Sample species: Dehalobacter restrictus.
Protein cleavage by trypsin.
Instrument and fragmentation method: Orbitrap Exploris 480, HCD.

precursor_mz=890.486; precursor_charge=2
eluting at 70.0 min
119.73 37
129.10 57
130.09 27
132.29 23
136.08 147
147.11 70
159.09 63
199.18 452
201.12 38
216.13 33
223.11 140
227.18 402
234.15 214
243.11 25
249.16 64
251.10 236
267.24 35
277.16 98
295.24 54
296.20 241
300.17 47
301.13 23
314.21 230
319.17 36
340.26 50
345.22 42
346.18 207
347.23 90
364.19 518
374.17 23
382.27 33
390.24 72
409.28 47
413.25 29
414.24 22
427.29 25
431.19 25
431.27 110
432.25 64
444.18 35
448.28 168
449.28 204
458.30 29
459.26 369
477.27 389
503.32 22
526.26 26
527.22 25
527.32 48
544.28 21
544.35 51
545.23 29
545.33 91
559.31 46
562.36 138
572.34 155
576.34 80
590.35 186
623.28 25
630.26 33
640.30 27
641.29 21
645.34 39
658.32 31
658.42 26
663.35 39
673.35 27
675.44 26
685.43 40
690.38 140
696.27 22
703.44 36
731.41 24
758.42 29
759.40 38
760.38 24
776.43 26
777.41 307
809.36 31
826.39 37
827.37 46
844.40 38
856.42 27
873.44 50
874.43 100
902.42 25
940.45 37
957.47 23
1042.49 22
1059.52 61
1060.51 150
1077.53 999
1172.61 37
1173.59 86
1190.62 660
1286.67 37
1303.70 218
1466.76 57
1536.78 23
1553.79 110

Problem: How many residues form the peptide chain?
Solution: The peptide is 15 residues long.

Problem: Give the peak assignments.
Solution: y1 (147.11) | y2 (234.15) | y3 (347.23) | y4 (448.28) | y5 (576.34) | y6 (690.38) | y7 (777.41) | y9 (1077.53) | y10 (1190.62) | y11 (1303.70) | y12 (1466.76) | y13 (1553.79) | b2 (227.18) | b3 (314.21) | b4 (477.27) | b5 (590.35) | b6 (703.44) | y1-18 (129.10) | y1-17 (130.09) | y2-18 (216.13) | y5-17 (559.31) | y6-17 (673.35) | y7-18 (759.40) | y7-17 (760.38) | y8-18 (873.44) | y8-17 (874.43) | y9-18 (1059.52) | y9-17 (1060.51) | y10-18 (1172.61) | y10-17 (1173.59) | y11-17 (1286.67) | y13-17 (1536.78) | b3-18 (296.20) | b4-18 (459.26) | b5-18 (572.34) | b6-18 (685.43) | a2 (199.18) | a4 (449.28) | a5 (562.36) | a6 (675.44) | int LS (201.12) | int SY-28 (223.11) | int NQ (243.11) | int YL-28 (249.16) | int SY (251.10) | int YL (277.16) | int LW (300.17) | int WN (301.13) | int LSY-18 (346.18) | int LSY (364.19) | int YLL (390.24) | int LLW (413.25) | int SNQT (431.19) | int NSNQ (444.18) | imm. Y (136.08) | imm. W (159.09)

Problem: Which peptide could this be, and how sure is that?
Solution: LLSYLLWNSNQTLSK
Confidence in the match: 0.99

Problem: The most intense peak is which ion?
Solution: Peak m/z 1077.53 -> y9: the last 9 residues (WNSNQTLSK), charge 1+.